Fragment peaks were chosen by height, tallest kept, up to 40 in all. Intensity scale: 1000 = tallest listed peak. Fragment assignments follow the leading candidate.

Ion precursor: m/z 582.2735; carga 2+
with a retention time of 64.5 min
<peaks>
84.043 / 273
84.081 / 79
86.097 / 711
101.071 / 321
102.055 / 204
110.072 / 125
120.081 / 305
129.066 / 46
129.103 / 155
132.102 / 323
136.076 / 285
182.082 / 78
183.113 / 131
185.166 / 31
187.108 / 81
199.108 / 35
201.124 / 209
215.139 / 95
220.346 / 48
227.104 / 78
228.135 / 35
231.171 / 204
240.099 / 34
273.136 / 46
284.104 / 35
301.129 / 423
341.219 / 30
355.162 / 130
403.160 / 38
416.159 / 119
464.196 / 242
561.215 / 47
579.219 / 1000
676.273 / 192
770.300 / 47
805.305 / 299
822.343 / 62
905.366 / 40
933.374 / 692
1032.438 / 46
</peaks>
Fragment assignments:
ion	m/z
y1 +I	132.102
y2 +V	231.171
b2 +YH	301.129
b3 +Y	464.196
b4 +D	579.219
b5 +P	676.273
b6 +E	805.305
b6++	403.160
b7 +Q	933.374
b8 +V	1032.438
y3-H2O	341.219
b4-H2O	561.215
a2	273.136
int(PE-CO)	199.108
int(PE)	227.104
int(QV)	228.135
int(PEQ)	355.162
int(HYD)	416.159
imm. E-H2O	84.043
imm. L/I	86.097
imm. Q	101.071
imm. E	102.055
imm. H	110.072
imm. Y	136.076
Candidates, best first:
* YHYDPEQVI (0.99)
Modified residues: none
Monoisotopic mass: 1162.5295 Da
Bonds covered: 7 of 8
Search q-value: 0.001
Source protein: Activating signal cointegrator 1 complex subunit 2 (ASCC2, Q9H1I8)
Species: Homo sapiens

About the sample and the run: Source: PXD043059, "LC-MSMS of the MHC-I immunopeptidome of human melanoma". Sample species: Homo sapiens. Tissue or cell lysis in CHAPS buffer, MHC I immunoprecipitation with W6/32 antibody beads, acid elution, C18 stage-tip peptide isolation; nanoLC-MS/MS on Orbitrap (Q Exactive HF / HF-X), positive mode, data-dependent acquisition. Sample conditions: extract: MHC class I immunoprecipitated peptides. No protease digestion was performed before the peptides were measured.